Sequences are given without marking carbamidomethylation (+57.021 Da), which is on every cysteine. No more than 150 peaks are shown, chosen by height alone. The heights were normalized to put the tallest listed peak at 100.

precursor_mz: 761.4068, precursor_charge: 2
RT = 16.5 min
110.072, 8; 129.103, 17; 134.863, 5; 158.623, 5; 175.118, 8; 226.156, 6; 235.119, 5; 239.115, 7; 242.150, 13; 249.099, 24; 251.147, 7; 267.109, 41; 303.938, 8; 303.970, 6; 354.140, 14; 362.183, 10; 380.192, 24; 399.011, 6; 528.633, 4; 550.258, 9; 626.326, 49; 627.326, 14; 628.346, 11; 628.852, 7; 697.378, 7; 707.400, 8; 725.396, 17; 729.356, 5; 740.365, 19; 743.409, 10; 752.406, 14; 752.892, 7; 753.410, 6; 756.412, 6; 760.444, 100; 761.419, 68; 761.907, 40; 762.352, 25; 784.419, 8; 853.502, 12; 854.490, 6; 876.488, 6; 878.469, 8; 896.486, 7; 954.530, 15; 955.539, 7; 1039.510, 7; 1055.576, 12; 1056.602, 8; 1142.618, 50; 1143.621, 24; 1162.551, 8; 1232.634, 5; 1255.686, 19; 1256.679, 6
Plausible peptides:
1. EHISTTKVPEQPR (almost certain, 99%)
PTMs: none
Formula: C65H108N20O22
Monoisotopic mass: 1520.7947 Da
Intensity explained: 49%
Bonds covered: 8 of 12
Species: Mus musculus
Observed mass: 1520.799 Da
Assigned peaks:
110.072 imm. H
175.118 y1
239.115 a2
249.099 b2-H2O
267.109 b2
362.183 b3-H2O
380.192 b3
550.258 b5-H2O
626.326 y5
627.326 y5 13C
628.346 y11^2
628.852 y11^2 13C
725.396 y6
752.406 precursor-H2O^2
752.892 precursor-NH3^2
853.502 y7
878.469 b8-H2O
896.486 b8
954.530 y8
955.539 y8 13C
1055.576 y9
1142.618 y10
1143.621 y10 13C
1232.634 b11-H2O
1255.686 y11
1256.679 y11 13C

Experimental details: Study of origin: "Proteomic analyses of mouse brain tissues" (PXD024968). The sample was taken from Mus musculus. Digestion was done with trypsin. Spectra were recorded on Q Exactive HF using HCD fragmentation.